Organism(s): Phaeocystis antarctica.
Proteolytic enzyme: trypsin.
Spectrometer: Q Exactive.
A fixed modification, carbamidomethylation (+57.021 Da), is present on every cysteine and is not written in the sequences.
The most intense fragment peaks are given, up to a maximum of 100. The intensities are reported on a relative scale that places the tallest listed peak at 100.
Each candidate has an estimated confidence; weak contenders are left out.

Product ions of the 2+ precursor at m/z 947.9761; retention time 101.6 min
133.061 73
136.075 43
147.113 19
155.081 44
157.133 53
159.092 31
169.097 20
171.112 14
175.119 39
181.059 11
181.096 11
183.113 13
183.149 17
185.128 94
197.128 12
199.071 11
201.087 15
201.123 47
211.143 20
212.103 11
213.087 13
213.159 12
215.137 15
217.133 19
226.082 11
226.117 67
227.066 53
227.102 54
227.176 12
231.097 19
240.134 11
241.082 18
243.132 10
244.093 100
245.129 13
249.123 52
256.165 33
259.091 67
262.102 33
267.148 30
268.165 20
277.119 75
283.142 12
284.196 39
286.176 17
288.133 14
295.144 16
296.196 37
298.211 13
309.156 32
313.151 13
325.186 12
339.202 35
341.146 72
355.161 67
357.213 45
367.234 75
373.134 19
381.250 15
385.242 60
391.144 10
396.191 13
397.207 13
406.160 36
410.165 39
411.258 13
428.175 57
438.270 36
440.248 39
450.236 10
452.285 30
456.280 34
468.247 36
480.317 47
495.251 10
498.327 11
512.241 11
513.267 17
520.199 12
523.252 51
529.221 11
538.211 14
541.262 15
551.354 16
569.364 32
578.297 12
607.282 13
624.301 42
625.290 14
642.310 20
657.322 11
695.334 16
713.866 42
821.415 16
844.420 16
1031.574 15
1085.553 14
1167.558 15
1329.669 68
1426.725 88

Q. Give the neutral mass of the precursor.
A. Neutral mass = 2 × (m/z − 1.00728) = 1893.938 Da.

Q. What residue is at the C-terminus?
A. Asparagine, N.

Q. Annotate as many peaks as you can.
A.
y1	133.061
a2	157.133
b2	185.128
y2-H2O	244.093
y2	262.102
int. TLA-H2O	268.165
b3	284.196
int. TLA	286.176
int. PEN	341.146
b4-H2O	367.234
y3-H2O	373.134
b4	385.242
y3	391.144
int. TFF	396.191
int. FEE	406.160
int. PENS	428.175
b5-H2O	480.317
b5	498.327
y4-H2O	520.199
y4	538.211
int. PENSI	541.262
b6-H2O	551.354
b6	569.364
int. PENSIT	642.310

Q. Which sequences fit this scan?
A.
1. AIVTLAPENSITFFEEN (prob. 0.99)

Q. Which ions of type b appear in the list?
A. b2, b3, b4, b5 and b6.

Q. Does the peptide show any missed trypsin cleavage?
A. None.